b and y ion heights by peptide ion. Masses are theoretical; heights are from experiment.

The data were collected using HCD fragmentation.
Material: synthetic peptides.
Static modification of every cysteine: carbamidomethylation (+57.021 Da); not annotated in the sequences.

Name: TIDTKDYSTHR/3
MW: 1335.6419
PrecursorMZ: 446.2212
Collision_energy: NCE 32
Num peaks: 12
175.119 39 y1
215.139 12 b2
312.178 12 y2
413.226 16 y3
453.725 23 y7²⁺
500.258 41 y4
504.249 37 y8²⁺
561.762 36 y9²⁺
618.304 7 y10²⁺
663.321 53 y5
778.348 100 y6
906.443 15 y7

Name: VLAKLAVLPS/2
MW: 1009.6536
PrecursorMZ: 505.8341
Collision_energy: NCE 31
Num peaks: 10
203.103 100 y2
213.160 5 b2
284.197 5 b3
316.187 4 y3
412.292 4 b4
525.376 12 b5
596.413 19 b6
695.481 17 b7
798.508 2 y8
808.565 17 b8

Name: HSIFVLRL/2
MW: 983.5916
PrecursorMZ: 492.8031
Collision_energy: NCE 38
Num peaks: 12
132.102 29 y1
225.098 72 b2
288.203 9 y2
338.182 6 b3
401.287 7 y3
427.256 16 b7²⁺
485.251 4 b4
500.355 13 y4
584.319 4 b5
647.424 63 y5
760.508 46 y6
847.540 100 y7

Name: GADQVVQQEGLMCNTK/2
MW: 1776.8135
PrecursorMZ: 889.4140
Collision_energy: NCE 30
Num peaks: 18
129.066 7 b2
147.113 5 y1
244.093 100 b3
248.160 16 y2
362.203 13 y3
372.151 33 b4
471.220 50 b5
522.234 56 y4
570.288 17 b6
653.275 54 y5
698.347 5 b7
766.359 14 y6
823.380 68 y7
952.423 57 y8
1080.481 41 y9
1208.540 53 y10
1307.608 95 y11
1406.677 19 y12